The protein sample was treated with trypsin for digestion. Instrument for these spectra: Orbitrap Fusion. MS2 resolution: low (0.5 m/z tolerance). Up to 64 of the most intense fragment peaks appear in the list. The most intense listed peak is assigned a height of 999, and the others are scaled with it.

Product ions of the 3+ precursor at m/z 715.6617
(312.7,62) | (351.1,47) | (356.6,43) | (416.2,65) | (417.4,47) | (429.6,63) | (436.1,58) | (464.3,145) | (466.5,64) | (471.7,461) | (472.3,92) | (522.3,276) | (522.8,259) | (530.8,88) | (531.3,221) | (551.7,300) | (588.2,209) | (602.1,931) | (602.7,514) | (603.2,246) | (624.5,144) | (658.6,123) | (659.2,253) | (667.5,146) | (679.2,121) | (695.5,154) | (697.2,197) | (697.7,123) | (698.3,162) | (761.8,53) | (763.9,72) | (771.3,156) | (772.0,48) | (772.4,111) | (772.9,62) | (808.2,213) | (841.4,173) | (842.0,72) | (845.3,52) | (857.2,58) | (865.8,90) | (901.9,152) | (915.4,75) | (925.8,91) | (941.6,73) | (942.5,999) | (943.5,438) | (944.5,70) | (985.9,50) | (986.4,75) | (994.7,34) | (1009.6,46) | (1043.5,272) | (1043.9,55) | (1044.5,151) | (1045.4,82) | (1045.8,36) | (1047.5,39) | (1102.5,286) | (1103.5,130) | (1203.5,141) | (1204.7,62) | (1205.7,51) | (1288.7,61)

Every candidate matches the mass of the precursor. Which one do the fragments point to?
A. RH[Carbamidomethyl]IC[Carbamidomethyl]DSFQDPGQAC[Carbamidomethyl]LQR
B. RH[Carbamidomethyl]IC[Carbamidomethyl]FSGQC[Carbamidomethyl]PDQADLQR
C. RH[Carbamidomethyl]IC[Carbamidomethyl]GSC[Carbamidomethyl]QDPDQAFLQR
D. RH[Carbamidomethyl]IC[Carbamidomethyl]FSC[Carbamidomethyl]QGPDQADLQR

Select B (RH[Carbamidomethyl]IC[Carbamidomethyl]FSGQC[Carbamidomethyl]PDQADLQR). A count of matched b and y ions gives 13 for A, 25 for B, 10 for C and 20 for D.

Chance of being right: 85%
What each peak is: 942.5 is y8; 602.1 is b9++; 471.7 is y8++; 943.5 is y8 M+1; 551.7 is y9++; 1102.5 is y9; 522.3 is b8++; 1043.5 is b8; 531.3 is y4; 808.2 is b13++; 841.4 is y14++ or b6-NH3; 771.3 is b5; 464.3 is b3; 1203.5 is b9; 1103.5 is y9 M+1; 865.8 is b14++; 915.4 is b7; 416.2 is y3; 1204.7 is b9 M+1; 312.7 is b4++; 845.3 is y7; 351.1 is b2